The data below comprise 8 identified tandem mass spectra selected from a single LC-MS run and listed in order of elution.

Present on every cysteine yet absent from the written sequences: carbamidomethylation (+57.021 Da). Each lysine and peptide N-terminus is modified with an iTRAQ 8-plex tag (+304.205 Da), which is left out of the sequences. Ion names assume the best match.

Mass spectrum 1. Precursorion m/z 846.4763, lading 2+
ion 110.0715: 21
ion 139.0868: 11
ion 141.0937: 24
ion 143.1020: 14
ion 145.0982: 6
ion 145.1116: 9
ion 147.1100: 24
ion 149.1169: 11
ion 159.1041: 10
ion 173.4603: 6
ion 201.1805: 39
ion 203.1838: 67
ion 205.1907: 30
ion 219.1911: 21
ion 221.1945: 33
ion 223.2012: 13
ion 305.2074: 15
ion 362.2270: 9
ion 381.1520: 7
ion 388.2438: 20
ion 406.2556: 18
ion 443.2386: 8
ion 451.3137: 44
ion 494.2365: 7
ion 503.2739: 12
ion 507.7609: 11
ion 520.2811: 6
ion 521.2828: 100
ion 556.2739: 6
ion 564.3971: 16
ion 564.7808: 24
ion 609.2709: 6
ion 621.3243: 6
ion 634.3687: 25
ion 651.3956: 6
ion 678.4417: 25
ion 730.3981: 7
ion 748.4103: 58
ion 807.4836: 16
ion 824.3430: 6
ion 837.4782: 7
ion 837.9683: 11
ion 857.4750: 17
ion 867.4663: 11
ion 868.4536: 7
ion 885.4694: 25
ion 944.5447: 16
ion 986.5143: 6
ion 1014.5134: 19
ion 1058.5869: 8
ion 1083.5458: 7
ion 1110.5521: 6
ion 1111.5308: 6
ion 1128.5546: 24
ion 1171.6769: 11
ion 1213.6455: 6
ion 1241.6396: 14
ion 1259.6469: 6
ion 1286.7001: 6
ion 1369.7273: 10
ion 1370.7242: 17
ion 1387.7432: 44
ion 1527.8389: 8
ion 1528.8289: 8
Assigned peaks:
b2: 521.2828
b4: 748.4103
y1: 451.3137
y3: 678.4417
b3: 634.3687
b5: 885.4694
b7: 1128.5546
b7++: 564.7808
imm H: 110.0715
b6: 1014.5134
b1: 406.2556
a5: 857.4750
y4: 807.4836
y5: 944.5447
y2: 564.3971
b8: 1241.6396
b2-H2O: 503.2739
y7: 1171.6769
b5-H2O: 867.4663
b6++: 507.7609
precursor-NH3++: 837.9683
y6: 1058.5869
b5++: 443.2386
b4-H2O: 730.3981
int(NHE): 381.1520
int(LNHE): 494.2365
precursor-H2O++: 837.4782
b7-NH3: 1111.5308
a6: 986.5143
y8: 1286.7001
b7-NH3++: 556.2739
a8: 1213.6455
b8++: 621.3243
b7-H2O: 1110.5521
Putative peptide: TDLNHENLK
Confidence: 99%
Mods: only the fixed ones | Chemical formula: C59[13C]14H122N20[15N]2O23 | Backbone bonds with an ion: 8 of 8 | From protein: Creatine kinase M-type (CKM, Q5XLD3) | Taxon: Sus scrofa | Residues whose order the peaks leave open: none

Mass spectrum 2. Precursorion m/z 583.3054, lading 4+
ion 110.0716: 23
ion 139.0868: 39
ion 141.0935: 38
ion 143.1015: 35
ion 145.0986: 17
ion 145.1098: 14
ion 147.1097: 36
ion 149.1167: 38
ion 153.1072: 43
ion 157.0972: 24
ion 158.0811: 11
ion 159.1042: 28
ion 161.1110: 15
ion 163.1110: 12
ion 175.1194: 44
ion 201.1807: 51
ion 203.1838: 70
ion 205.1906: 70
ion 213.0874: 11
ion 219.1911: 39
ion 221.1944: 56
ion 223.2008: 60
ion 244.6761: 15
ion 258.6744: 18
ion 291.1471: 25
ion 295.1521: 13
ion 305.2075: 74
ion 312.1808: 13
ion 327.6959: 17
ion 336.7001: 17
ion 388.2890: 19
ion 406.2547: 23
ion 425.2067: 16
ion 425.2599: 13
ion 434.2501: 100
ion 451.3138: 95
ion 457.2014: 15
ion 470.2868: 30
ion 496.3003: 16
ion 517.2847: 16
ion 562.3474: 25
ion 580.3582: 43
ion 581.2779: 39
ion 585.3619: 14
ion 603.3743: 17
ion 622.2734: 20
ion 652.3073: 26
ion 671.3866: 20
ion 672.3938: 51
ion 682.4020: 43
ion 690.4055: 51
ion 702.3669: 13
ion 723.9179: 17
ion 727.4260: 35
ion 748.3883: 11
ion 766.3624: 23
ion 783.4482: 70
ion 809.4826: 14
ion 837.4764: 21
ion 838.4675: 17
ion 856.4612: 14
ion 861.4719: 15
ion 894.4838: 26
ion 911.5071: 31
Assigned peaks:
b1: 434.2501
y1: 451.3138
whole tag: 305.2075
y2: 580.3582
b2: 581.2779
y3: 727.4260
y2-H2O: 562.3474
b4: 766.3624
a1: 406.2547
b2-CH4SO: 517.2847
y4: 856.4612
b4-CH4SO: 702.3669
Putative peptide: EM[Oxidation]ANM[Oxidation]KEEFEK
Confidence: 99%
Mods: oxidation on M2 and oxidation on M5 | Chemical formula: C79[13C]21H164N23[15N]3O32S2 | Backbone bonds with an ion: 7 of 10 | Residues whose order the peaks leave open: A3-N4, M5-E7

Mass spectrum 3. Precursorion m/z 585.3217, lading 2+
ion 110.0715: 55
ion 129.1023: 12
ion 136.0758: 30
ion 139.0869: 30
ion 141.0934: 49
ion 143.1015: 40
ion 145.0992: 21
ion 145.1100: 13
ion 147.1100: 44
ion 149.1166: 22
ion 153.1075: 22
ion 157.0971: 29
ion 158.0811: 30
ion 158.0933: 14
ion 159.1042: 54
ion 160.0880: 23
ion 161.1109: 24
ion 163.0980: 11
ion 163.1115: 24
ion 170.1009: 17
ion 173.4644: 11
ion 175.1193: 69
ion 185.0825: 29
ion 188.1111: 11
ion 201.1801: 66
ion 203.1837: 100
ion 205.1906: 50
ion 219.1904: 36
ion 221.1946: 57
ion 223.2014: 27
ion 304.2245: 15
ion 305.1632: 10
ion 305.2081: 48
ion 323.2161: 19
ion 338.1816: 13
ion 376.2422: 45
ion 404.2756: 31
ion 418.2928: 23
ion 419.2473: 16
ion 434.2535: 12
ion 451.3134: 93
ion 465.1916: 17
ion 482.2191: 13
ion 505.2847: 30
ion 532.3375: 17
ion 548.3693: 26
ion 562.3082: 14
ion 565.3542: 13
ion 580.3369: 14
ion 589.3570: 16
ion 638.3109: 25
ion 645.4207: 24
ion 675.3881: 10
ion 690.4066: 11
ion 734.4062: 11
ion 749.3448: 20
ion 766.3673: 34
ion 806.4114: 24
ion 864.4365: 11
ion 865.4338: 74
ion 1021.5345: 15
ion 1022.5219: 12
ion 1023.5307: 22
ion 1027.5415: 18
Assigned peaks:
y1: 175.1193
y6: 766.3673
b1: 404.2756
y5: 638.3109
y6-NH3: 749.3448
y3-NH3: 465.1916
b2: 532.3375
b3: 589.3570
y1-NH3: 158.0933
y3: 482.2191
y2-NH3: 305.1632
Putative peptide: VQGVCFR
Confidence: 90%
Mods: only the fixed ones | Chemical formula: C44[13C]7H84N15[15N]O13S | Backbone bonds with an ion: 5 of 6 | Residues whose order the peaks leave open: C5-F6

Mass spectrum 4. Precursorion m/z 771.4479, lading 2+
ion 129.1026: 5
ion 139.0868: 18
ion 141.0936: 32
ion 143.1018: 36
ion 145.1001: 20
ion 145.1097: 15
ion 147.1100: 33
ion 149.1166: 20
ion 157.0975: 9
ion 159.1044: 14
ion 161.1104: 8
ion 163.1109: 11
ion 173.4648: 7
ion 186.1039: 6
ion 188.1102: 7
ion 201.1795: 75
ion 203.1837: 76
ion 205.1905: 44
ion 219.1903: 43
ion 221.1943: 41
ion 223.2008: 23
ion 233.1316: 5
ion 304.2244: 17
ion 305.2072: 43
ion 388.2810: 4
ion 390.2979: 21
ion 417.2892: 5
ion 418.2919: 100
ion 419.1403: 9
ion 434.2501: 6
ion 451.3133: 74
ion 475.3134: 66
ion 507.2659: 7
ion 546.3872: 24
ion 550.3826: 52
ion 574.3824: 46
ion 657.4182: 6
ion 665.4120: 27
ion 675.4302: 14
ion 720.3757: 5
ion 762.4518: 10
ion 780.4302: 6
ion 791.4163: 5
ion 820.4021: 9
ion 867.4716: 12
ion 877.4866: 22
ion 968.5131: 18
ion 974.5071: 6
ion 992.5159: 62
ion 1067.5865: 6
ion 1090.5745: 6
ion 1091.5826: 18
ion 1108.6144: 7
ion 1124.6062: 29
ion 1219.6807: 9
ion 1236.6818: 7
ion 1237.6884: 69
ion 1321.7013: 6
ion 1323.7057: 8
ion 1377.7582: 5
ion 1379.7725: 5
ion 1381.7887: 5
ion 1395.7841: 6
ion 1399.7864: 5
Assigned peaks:
b1: 418.2919
y1: 451.3133
b2: 475.3134
b7: 992.5159
y2: 550.3826
b3: 574.3824
y8: 1124.6062
y3: 665.4120
a3: 546.3872
b6: 877.4866
a1: 390.2979
y6: 968.5131
b8: 1091.5826
b4: 675.4302
y5: 867.4716
b5: 762.4518
int(GV): 157.0975
int(TSDD): 419.1403
b4-H2O: 657.4182
b7-H2O: 974.5071
y4: 780.4302
y7: 1067.5865
int(GV-CO): 129.1026
Putative peptide: LGVTSDDVK
Confidence: 99%
Mods: only the fixed ones | Chemical formula: C53[13C]14H116N16[15N]2O22 | Backbone bonds with an ion: 8 of 8 | Residues whose order the peaks leave open: none

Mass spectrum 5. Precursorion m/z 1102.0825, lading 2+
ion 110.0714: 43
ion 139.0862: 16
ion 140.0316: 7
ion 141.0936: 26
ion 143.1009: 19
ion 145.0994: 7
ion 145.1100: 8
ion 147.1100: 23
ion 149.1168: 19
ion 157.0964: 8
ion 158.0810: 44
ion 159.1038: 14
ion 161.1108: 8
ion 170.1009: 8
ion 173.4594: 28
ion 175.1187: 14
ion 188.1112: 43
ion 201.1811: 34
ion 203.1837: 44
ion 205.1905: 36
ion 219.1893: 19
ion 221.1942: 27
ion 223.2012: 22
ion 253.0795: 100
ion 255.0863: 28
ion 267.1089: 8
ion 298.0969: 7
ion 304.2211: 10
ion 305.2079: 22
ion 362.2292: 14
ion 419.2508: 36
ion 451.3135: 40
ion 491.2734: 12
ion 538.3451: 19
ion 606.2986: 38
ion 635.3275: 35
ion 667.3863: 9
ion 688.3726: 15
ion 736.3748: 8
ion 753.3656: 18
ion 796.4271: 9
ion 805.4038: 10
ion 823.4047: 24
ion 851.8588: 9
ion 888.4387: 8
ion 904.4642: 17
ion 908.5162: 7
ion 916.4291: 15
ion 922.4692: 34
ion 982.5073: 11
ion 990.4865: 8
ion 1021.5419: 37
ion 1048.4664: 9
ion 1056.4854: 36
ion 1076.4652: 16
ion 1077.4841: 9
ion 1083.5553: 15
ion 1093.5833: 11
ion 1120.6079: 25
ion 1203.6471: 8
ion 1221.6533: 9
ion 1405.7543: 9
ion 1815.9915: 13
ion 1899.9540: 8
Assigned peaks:
y1: 451.3135
b7: 1021.5419
b1: 419.2508
b3: 635.3275
b6: 922.4692
b8: 1120.6079
b5: 823.4047
whole tag: 305.2079
y2: 538.3451
b6-H2O: 904.4642
y6: 1083.5553
y5: 982.5073
b5-H2O: 805.4038
y3: 667.3863
y4: 796.4271
b9: 1221.6533
b4: 736.3748
b9-H2O: 1203.6471
Putative peptide: NTDTSVVVTWEESK
Confidence: 99%
Mods: only the fixed ones | Chemical formula: C82[13C]14H155N23[15N]2O33 | Backbone bonds with an ion: 12 of 13 | Residues whose order the peaks leave open: T2-D3

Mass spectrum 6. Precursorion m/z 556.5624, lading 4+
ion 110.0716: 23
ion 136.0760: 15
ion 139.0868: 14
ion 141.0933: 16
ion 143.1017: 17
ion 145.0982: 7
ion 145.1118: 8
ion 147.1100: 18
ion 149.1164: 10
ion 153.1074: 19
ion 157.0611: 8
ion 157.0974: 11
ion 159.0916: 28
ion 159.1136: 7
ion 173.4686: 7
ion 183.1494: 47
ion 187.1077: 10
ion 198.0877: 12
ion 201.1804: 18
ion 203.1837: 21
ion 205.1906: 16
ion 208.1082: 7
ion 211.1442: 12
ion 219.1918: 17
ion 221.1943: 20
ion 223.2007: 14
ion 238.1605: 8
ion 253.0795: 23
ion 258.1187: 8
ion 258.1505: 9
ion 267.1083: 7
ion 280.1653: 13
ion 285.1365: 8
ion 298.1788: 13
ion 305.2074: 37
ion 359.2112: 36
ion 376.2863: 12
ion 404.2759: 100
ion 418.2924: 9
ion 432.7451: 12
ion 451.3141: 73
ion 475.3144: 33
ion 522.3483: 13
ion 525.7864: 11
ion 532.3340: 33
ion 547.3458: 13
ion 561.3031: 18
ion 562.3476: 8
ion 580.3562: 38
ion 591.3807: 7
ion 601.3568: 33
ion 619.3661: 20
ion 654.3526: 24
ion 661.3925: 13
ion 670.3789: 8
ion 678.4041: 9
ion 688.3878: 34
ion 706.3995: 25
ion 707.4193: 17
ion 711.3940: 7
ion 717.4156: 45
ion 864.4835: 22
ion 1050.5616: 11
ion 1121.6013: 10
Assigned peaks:
b1: 404.2759
y1: 451.3141
int(PI-CO): 183.1494
y3: 717.4156
y2: 580.3562
y3++: 359.2112
b5-H2O: 688.3878
b4-H2O: 601.3568
b3: 532.3340
b2: 475.3144
imm W: 159.0916
b5: 706.3995
y8++: 654.3526
imm H: 110.0716
y4: 864.4835
b4: 619.3661
y6++: 561.3031
a1: 376.2863
y4++: 432.7451
int(PI): 211.1442
y5++: 525.7864
y5: 1050.5616
y6: 1121.6013
int(SV): 187.1077
a5: 678.4041
y2-H2O: 562.3476
int(HE): 267.1083
int(SV-CO): 159.1136
Putative peptide: VAGSSPISVAWFHEK
Confidence: 99%
Mods: only the fixed ones | Chemical formula: C89[13C]14H159N25[15N]2O27 | Backbone bonds with an ion: 12 of 14 | Residues whose order the peaks leave open: P6-I7, S8-V9

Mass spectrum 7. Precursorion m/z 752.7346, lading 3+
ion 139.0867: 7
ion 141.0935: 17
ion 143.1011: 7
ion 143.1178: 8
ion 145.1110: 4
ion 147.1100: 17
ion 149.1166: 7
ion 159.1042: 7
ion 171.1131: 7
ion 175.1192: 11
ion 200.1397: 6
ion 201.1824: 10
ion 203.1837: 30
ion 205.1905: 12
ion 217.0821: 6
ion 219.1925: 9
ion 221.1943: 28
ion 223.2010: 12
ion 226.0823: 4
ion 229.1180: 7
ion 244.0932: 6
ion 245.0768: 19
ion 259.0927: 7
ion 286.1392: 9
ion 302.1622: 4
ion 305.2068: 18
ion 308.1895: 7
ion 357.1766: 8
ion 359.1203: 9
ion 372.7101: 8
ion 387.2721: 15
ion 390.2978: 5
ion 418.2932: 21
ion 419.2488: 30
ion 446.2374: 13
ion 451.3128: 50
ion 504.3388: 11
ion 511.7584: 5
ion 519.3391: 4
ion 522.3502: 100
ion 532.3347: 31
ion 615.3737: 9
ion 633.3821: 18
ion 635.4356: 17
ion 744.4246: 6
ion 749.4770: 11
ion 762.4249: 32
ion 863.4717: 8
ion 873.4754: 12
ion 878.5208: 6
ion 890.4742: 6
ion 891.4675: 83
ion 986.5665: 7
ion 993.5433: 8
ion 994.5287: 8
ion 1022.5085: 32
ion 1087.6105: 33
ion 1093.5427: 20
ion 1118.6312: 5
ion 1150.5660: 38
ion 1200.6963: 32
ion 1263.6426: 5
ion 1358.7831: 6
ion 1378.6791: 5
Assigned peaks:
y2: 522.3502
b5: 891.4675
y1: 451.3128
b8: 1150.5660
b6: 1022.5085
b4: 762.4249
b2: 532.3347
b1: 419.2488
b7: 1093.5427
int(DE): 245.0768
b3: 633.3821
y3: 635.4356
a2: 504.3388
y4: 749.4770
int(DEN): 359.1203
b3-H2O: 615.3737
int(GLD): 286.1392
int(ENI): 357.1766
a5: 863.4717
int(GL-CO): 143.1178
y6: 993.5433
int(EE): 259.0927
int(GL): 171.1131
int(LD): 229.1180
y5: 878.5208
int(DE-CO): 217.0821
int(EN): 244.0932
b4-H2O: 744.4246
b9: 1263.6426
b10: 1378.6791
int(EN-H2O): 226.0823
Putative peptide: NLTEEMAGLDENIAK
Confidence: 99%
Mods: only the fixed ones | Chemical formula: C82[13C]14H162N24[15N]2O33S | Backbone bonds with an ion: 14 of 14 | Residues whose order the peaks leave open: none
Looks chimeric with: ITLSQVGDVLR, charge 2, m/z 752.95; its peaks: y1 175.1192, y3 387.2721, b2 519.3391, y8 873.4754, y10 1087.6105, b8 1118.6312

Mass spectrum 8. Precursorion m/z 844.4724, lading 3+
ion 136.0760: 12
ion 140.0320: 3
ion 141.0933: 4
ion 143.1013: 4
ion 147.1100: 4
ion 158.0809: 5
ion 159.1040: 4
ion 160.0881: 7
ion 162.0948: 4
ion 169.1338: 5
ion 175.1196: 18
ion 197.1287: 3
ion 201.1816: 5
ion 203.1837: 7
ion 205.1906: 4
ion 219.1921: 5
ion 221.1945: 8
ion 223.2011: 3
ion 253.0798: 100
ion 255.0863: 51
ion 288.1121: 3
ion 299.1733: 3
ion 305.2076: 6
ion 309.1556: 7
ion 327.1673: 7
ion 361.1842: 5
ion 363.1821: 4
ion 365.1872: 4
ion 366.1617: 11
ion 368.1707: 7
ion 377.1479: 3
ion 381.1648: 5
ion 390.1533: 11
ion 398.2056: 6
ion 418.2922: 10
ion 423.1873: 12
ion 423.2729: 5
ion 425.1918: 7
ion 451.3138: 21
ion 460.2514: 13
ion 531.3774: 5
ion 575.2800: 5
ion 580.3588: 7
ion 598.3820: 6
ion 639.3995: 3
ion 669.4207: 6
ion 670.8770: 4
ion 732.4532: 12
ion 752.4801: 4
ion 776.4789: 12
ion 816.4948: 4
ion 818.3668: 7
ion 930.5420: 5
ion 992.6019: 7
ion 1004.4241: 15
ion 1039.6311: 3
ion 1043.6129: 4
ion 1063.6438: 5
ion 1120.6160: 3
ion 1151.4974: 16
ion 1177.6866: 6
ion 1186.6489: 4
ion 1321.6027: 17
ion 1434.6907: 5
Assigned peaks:
y1: 451.3138
b4: 732.4532
imm Y: 136.0760
y4: 776.4789
b1: 418.2922
y2: 580.3588
b6: 992.6019
b8: 1177.6866
b2: 531.3774
b7: 1063.6438
y8: 1120.6160
Putative peptide: LLSNLFANYAGADTPVEK
Confidence: 99%
Mods: only the fixed ones | Chemical formula: C101[13C]14H183N27[15N]2O34 | Backbone bonds with an ion: 10 of 17 | Residues whose order the peaks leave open: S3-N4, L5-F6, Y9-A10, G11-T14, P15-V16

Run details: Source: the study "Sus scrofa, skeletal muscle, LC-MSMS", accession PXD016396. Species of origin: Sus scrofa domesticus. The sample: run type: fraction series; strain: Duroc x Landrace x Large White crossbred; material: longissimus dorsi skeletal muscle; multiplexed diets: control (1.31% lysine), lysine deficiency (0.83% lysine), lysine rescue, pooled reference; fraction: 8. Proteins were subjected to digestion with trypsin. Instrument: Orbitrap Fusion; fragmentation: HCD.